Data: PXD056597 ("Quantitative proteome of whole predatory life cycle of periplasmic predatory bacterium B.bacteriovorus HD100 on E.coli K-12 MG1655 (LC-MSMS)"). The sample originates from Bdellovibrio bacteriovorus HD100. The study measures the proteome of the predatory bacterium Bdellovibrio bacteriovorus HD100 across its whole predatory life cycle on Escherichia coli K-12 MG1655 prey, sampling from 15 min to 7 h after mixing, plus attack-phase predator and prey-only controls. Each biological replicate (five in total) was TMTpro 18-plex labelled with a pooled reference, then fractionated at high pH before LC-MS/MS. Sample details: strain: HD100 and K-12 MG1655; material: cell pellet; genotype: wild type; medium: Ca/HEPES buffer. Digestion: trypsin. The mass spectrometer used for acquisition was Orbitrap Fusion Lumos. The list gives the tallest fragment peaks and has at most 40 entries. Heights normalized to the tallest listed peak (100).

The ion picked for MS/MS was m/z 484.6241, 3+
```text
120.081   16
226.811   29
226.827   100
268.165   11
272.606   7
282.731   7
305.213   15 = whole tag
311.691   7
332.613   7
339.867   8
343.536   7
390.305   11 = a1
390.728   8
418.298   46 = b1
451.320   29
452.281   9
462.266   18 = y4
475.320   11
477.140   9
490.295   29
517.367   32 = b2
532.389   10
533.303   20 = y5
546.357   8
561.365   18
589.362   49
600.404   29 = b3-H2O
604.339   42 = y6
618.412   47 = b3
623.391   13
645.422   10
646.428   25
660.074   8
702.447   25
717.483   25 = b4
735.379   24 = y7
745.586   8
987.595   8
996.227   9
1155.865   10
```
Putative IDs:
* (+304.21)-IVTVMAASLSR (confidence 99%)
Formula: C57[13C]7H115N15[15N]2O18S
Calculated mass: 1450.8502 Da
Error: +0.2 ppm
Backbone bonds with an ion: 7 of 10
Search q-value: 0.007
Protein: HD-GYP domain-containing protein (Bd1762, Q6MM79)
Residues: 91-101
Taxon: Bdellovibrio bacteriovorus
Stretches of unproven order: S8-R11